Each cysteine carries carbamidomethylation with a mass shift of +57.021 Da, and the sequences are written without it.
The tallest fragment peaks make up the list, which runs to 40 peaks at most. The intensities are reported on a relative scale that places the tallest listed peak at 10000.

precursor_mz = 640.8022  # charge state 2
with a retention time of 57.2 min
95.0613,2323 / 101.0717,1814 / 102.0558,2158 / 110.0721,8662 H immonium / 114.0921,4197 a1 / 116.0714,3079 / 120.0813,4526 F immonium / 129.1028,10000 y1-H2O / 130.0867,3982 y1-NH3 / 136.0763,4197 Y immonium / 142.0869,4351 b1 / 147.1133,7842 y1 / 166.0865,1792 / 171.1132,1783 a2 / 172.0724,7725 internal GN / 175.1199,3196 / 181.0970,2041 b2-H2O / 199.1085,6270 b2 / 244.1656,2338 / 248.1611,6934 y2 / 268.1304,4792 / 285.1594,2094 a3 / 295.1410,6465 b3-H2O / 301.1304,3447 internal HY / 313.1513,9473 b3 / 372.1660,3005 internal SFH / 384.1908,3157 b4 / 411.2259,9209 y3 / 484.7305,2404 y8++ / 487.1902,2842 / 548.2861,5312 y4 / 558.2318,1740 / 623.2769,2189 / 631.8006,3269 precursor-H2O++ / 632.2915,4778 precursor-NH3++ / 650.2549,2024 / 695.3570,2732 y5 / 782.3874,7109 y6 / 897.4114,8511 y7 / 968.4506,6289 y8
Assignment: [Formyl]-LGNADSFHYTK
Assignment confidence: 0.90
PTMs: formylation on the N-terminus; Error: +5.1 ppm; Backbone bonds with an ion: 10 of 10; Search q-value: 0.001; From protein: Unconventional myosin-Va (Myo5a, Q99104); Protein's organism: Mus musculus; Measured neutral mass: 1279.590 Da

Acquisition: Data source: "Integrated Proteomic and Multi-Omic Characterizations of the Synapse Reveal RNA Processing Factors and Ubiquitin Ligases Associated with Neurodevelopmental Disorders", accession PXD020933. Species listed for the study: Homo sapiens and Mus musculus. The study maps the composition of the excitatory synapse by proteomics of postsynaptic density (PSD) preparations from human iPSC-derived induced neurons and third-trimester fetal human cortex. It also maps the interactors of the neurodevelopmental disorder proteins CUL3 and DDX3X by immunoprecipitation from adult mouse cortex, with IgG as control. Sample details: material: cortex; genotype: wild type; treatment: immunoprecipitation with anti-CUL3; time: adult; extract: immunoprecipitate. The proteins underwent trypsin digestion. Fragmentation: HCD; instrument: Q Exactive.